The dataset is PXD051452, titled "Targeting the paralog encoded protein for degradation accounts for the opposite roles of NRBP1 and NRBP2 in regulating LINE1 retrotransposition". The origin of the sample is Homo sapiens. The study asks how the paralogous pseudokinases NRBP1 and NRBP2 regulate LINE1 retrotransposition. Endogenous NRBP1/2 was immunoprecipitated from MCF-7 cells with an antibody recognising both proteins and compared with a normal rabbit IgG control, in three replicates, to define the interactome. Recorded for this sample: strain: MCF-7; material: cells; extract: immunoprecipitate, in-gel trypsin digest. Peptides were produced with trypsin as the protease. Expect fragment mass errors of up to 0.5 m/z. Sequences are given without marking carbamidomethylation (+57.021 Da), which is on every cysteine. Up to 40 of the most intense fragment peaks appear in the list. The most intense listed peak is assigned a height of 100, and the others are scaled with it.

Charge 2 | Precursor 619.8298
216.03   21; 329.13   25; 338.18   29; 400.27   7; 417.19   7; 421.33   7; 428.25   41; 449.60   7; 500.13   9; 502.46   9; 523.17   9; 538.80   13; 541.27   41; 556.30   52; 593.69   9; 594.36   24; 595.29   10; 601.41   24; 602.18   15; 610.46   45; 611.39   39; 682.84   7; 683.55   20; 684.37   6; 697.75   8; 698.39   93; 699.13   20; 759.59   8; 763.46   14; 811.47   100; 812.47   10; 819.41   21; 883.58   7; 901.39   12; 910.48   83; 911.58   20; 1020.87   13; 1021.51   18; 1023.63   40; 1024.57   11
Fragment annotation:
338.18  y2 +YR
556.30  y3 +W(+31.99)
698.39  y5 +AA
811.47  y6 +I
910.48  y7 +V
1023.63  y8 +I
216.03  b2 +SQ
329.13  b3 +I
428.25  b4 +V
541.27  b5 +I
683.55  b7 +AA
901.39  b8 +W(+31.99)
594.36  b6-H2O
883.58  b8-H2O
400.27  a4
610.46  parent-H2O 2+
595.29  b6-H2O M+1
684.37  b7 M+1
812.47  y6 M+1
911.58  y7 M+1
1024.57  y8 M+1
First choice: SQIVIAAW(+31.99)YR - probable
Modifications: dioxidation on W8
Chemical formula: C57H87N15O16
Calculated monoisotopic mass: 1237.6455 Da
Source protein: Unconventional myosin-Ib (MYO1B, O43795)
Taxon: Homo sapiens
Observed mass: 1237.645 Da